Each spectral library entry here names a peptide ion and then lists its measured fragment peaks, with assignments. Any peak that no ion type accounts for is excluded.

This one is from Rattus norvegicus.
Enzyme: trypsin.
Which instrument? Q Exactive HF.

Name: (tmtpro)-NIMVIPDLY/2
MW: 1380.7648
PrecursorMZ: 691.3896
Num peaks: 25
136.076 3 immonium Y
182.081 6 y1
185.092 12 int. PD-28
201.123 6 int. DL-28
213.087 70 int. PD
229.118 4 int. DL
295.165 11 y2
305.214 2 tag ion
326.171 26 int. IPD
410.192 1 y3
419.257 16 b1
489.234 2 y4-18
504.346 7 a2
507.245 14 y4
532.341 34 b2
620.329 1 y5
635.387 6 a3
646.355 1 b3-17
663.382 85 b3
734.455 13 a4
745.423 2 b4-17
762.450 100 b4
847.539 5 a5
875.534 32 b5
1087.614 6 b7
Conf.: 99%

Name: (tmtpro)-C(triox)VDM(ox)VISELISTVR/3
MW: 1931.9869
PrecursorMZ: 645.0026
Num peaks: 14
175.119 17 y1
257.160 5 y2-17
305.214 20 tag ion
456.208 21 b1
462.266 25 y4
555.276 29 b2
575.350 28 y5
670.304 59 b3
688.435 26 y6
817.338 46 b4
817.476 19 y7
886.494 5 y8-18
904.509 100 y8
1017.594 21 y9
Conf.: 90%